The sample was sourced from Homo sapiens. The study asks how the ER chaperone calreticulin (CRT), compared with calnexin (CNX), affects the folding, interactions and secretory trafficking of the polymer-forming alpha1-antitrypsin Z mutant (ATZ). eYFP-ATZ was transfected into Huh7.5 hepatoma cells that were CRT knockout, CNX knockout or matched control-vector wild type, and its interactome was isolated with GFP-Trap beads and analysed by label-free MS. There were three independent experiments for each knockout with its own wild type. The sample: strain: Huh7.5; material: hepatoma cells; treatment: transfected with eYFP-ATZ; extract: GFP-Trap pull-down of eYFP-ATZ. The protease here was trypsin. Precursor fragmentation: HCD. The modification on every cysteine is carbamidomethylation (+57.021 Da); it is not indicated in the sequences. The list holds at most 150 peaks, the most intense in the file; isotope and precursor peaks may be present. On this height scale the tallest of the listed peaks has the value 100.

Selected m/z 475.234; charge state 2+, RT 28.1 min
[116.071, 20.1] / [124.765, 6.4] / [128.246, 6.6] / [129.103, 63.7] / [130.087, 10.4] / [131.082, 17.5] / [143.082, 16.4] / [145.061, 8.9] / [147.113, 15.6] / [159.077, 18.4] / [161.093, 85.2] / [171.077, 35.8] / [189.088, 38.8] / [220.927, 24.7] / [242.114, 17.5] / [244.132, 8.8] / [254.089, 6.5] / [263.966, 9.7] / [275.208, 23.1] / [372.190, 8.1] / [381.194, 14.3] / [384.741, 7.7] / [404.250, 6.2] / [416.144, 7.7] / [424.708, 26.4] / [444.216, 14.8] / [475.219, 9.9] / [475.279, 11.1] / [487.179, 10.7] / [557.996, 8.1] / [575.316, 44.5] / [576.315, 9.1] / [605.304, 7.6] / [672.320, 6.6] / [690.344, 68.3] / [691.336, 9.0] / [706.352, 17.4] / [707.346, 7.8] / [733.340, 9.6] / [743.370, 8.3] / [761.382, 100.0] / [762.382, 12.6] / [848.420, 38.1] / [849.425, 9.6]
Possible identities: {"TSADGNEKK": "very high"}
Elemental formula: C37H64N12O17
Matched intensity: 75%
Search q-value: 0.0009
Organism: Homo sapiens
Observed mass: 948.453 Da
Peak identities:
129.103,y1-H2O
130.087,y1-NH3
131.082,internal-SA-CO
147.113,y1
159.077,internal-SA
161.093,a2
171.077,b2-H2O
189.088,b2
242.114,b3-H2O
275.208,y2
372.190,y7-H2O(2+)
381.194,y7(2+)
404.250,y3
416.144,internal-DGNE
424.708,y8(2+)
575.316,y5
576.315,y5+i
690.344,y6
743.370,y7-H2O
761.382,y7
762.382,y7+i
848.420,y8
849.425,y8+i